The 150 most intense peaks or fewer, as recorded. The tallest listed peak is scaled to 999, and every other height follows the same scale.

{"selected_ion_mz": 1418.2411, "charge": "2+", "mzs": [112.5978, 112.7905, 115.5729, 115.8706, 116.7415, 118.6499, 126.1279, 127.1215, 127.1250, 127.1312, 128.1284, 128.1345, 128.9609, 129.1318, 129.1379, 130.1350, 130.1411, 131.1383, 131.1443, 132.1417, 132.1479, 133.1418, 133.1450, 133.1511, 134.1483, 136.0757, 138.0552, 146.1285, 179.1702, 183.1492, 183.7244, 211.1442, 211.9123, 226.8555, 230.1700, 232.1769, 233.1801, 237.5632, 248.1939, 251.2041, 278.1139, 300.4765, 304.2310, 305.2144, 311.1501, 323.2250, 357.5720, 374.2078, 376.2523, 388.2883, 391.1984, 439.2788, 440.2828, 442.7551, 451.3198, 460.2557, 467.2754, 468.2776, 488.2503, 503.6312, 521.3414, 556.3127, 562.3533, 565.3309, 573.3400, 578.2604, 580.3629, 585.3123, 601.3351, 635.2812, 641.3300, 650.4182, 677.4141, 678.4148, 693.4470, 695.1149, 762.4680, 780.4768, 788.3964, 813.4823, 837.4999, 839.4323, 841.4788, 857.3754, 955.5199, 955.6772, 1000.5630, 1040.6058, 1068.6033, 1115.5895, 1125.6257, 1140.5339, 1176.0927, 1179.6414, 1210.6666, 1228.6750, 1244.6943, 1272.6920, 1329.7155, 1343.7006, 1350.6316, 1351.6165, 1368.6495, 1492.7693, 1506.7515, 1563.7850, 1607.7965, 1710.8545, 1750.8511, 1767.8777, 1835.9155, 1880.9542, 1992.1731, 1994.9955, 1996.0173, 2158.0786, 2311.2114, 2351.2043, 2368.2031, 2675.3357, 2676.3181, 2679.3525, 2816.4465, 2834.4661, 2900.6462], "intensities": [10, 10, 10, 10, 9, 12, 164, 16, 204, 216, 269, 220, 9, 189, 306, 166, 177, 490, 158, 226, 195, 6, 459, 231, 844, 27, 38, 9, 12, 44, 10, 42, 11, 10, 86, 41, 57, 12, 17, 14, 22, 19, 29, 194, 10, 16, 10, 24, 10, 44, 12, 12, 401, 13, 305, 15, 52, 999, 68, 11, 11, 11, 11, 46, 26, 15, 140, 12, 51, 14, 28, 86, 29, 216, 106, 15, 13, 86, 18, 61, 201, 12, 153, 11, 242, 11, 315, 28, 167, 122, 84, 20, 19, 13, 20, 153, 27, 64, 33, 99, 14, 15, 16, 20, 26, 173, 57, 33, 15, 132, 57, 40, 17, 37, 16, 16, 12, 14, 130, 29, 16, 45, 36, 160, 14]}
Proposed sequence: (+304.21)-YPLYNLGFGYDLDYGSLEK(+304.21) (99%)
Formula: C122[13C]14H197N23[15N]4O38; Calculated mass: 2834.4664 Da; Error: +0.4 ppm; Matched intensity: 89%; Source protein: Inter-alpha-trypsin inhibitor heavy chain H3 (LOC103060236, A0A9F2WBZ4); Protein positions: 419-437; Taxon: Python bivittatus
Fragment assignments:
mz,ion
126.1279,reporter ion
127.1215,reporter ion
127.1250,reporter ion
127.1312,reporter ion
128.1284,reporter ion
128.1345,reporter ion
129.1318,reporter ion
129.1379,reporter ion
130.1350,reporter ion
130.1411,reporter ion
131.1383,reporter ion
131.1443,reporter ion
132.1417,reporter ion
132.1479,reporter ion
133.1418,reporter ion
133.1450,reporter ion
133.1511,reporter ion
134.1483,reporter ion
136.0757,Y immonium
183.1492,PL-CO internal
211.1442,PL internal
278.1139,YN internal
305.2144,whole tag
374.2078,PLY internal
391.1984,LYN internal
440.2828,a1
451.3198,y1
468.2776,b1
488.2503,PLYN internal
562.3533,y2-H2O
565.3309,b2
580.3629,y2
601.3351,PLYNL internal
650.4182,a3
678.4148,b3
693.4470,y3
762.4680,y4-H2O
780.4768,y4
813.4823,a4
837.4999,y5
841.4788,b4
955.5199,b5
1000.5630,y6
1040.6058,a6
1068.6033,b6
1115.5895,y7
1125.6257,b7
1176.0927,y18-NH3 2+
1210.6666,y8-H2O
1228.6750,y8
1244.6943,a8
1272.6920,b8
1329.7155,b9
1343.7006,y9
1492.7693,b10
1506.7515,y10
1563.7850,y11
1607.7965,b11
1710.8545,y12
1750.8511,y13-NH3
1767.8777,y13
1835.9155,b13
1880.9542,y14
1994.9955,y15
1996.0173,y15 13C
2158.0786,y16
2368.2031,y18

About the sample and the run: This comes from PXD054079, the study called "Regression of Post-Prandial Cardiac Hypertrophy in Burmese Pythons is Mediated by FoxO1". The material is from Python bivittatus. The protease used was trypsin. Mass spectrometer used: Q Exactive HF-X. Charge deconvolution was applied to those fragments whose charge was readable.